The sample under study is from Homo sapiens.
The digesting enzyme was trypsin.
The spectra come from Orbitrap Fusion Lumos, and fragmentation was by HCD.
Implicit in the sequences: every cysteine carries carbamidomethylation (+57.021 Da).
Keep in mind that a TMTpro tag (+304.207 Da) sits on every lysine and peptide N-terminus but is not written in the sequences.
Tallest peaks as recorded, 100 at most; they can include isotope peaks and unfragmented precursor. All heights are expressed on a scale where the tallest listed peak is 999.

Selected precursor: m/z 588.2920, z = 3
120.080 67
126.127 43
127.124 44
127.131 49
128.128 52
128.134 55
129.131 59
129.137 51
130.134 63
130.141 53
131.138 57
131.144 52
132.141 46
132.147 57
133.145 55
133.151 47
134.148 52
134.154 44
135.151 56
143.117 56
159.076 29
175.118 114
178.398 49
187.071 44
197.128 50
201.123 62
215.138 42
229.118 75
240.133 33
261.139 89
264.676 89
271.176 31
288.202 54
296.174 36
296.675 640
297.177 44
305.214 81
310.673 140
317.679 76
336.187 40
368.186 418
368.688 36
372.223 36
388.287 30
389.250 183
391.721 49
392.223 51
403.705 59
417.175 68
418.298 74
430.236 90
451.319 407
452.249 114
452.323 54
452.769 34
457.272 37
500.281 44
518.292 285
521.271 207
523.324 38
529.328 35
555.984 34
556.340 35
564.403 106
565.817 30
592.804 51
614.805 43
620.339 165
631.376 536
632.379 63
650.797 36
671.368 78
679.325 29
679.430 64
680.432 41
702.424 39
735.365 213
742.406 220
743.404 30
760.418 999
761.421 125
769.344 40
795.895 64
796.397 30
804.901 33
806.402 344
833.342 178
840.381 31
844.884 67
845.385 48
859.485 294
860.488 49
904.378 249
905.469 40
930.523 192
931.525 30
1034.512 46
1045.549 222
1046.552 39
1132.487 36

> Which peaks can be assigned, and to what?
126.127 (reporter), 127.124 (reporter), 127.131 (reporter), 128.128 (reporter), 128.134 (reporter), 129.131 (reporter), 129.137 (reporter), 130.134 (reporter), 130.141 (reporter), 131.138 (reporter), 131.144 (reporter), 132.141 (reporter), 132.147 (reporter), 133.145 (reporter), 133.151 (reporter), 134.148 (reporter), 134.154 (reporter), 135.151 (reporter), 159.076 (int DA-CO), 175.118 (y1), 187.071 (int DA), 197.128 (int TL-H2O), 201.123 (int VE-CO), 215.138 (int TL), 229.118 (int VE), 271.176 (y2-NH3), 288.202 (y2), 305.214 (cleaved tag), 372.223 (y3-NH3), 389.250 (y3), 452.249 (b1), 500.281 (y4-H2O), 518.292 (y4), 521.271 (b2-H3PO4), 620.339 (b3-H3PO4), 631.376 (y5), 632.379 (y5 13C), 735.365 (b4-H3PO4), 742.406 (y6-H2O), 743.404 (y6-H2O 13C), 760.418 (y6), 761.421 (y6 13C), 769.344 (b4-CH4SO), 806.402 (b5-H3PO4), 833.342 (b4), 840.381 (b5-CH4SO), 859.485 (y7), 860.488 (y7 13C), 904.378 (b5), 905.469 (b6-H3PO4), 930.523 (y8), 931.525 (y8 13C), 1034.512 (b7-H3PO4), 1045.549 (y9), 1046.552 (y9 13C), 1132.487 (b7)

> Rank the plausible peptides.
{"M(ox)S(ph)VDAVEIETLR": "99%"}